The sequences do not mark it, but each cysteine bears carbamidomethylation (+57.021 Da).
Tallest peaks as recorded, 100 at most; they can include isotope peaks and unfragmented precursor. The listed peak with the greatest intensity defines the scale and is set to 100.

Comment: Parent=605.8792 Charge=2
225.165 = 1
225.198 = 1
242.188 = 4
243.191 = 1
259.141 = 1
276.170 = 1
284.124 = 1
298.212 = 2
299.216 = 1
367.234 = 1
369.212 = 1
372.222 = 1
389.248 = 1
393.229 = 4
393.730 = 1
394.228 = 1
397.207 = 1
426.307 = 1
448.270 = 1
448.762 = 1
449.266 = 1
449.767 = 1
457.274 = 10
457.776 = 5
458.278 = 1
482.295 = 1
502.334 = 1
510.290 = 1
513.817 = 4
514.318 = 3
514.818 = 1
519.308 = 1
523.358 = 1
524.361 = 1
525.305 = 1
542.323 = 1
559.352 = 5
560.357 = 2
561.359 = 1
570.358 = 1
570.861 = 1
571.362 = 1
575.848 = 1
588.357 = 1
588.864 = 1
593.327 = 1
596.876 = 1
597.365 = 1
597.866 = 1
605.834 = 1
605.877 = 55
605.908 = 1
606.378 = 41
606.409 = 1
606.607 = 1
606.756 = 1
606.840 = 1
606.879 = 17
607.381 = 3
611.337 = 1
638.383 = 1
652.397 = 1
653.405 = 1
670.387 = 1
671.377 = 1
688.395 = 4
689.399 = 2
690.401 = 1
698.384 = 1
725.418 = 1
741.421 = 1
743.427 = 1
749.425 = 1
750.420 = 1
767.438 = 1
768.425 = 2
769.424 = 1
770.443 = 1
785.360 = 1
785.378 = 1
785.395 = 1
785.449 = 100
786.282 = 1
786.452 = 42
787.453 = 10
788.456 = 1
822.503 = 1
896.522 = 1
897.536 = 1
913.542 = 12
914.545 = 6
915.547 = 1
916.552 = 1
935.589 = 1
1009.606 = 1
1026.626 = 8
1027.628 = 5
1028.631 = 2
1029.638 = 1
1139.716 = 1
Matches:
- AILKPEGLLTR, probability 0.99
Modified residues: none; Molecular formula: C55H99N15O15; Monoisotopic mass: 1209.7445 Da; Error: -0.5 ppm; Explained intensity: 91%; Backbone bonds with an ion: 9 of 10; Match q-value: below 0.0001; Neutral mass: 1209.744 Da; Order not fixed by the main ion series: T10-R11
Fragment assignments:
mz,ion
389.25,y(3)
502.33,y(4)
559.35,y(5)
688.40,y(6)
785.45,y(7)
393.23,y(7)++
913.54,y(8)
457.27,y(8)++
1026.63,y(9)
513.82,y(9)++
1139.72,y(10)
570.36,y(10)++
298.21,b(3)
426.31,b(4)
523.36,b(5)
652.40,b(6)
822.50,b(8)
935.59,b(9)
259.14,y(2)-NH3
372.22,y(3)-NH3
542.32,y(5)-NH3
670.39,y(6)-H2O
767.44,y(7)-H2O
768.43,y(7)-NH3
896.52,y(8)-NH3
448.27,y(8)-H2O++
448.76,y(8)-NH3++
1009.61,y(9)-NH3
596.88,parent-H2O++
597.37,parent-NH3++
605.88,parent++
284.12,internal PEG
397.21,internal PEGL
510.29,internal PEGLL
611.34,internal PEGLLT
299.22,b(3) isotope
393.73,y(7)++ isotope
394.23,y(7)++ 2nd isotope
449.27,y(8)-NH3++ isotope
449.77,y(8)-NH3++ 2nd isotope
457.78,y(8)++ isotope
458.28,y(8)++ 2nd isotope
514.32,y(9)++ isotope
514.82,y(9)++ 2nd isotope
524.36,b(5) isotope
560.36,y(5) isotope
561.36,y(5) 2nd isotope
570.86,y(10)++ isotope
571.36,y(10)++ 2nd isotope
597.87,parent-NH3++ isotope
606.38,parent++ isotope
653.41,b(6) isotope
689.40,y(6) isotope
690.40,y(6) 2nd isotope
769.42,y(7)-NH3 isotope
786.45,y(7) isotope
787.45,y(7) 2nd isotope
788.46,y(7) 3rd isotope
914.55,y(8) isotope
915.55,y(8) 2nd isotope
916.55,y(8) 3rd isotope
1027.63,y(9) isotope
1028.63,y(9) 2nd isotope
1029.64,y(9) 3rd isotope

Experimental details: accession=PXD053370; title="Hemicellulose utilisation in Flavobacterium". The sample was taken from Flavobacterium sp. F52. The sample: material: whole cells; medium: minimal A medium with glucose. Digestion of the proteins employed trypsin. Instrument for these spectra: Orbitrap Fusion.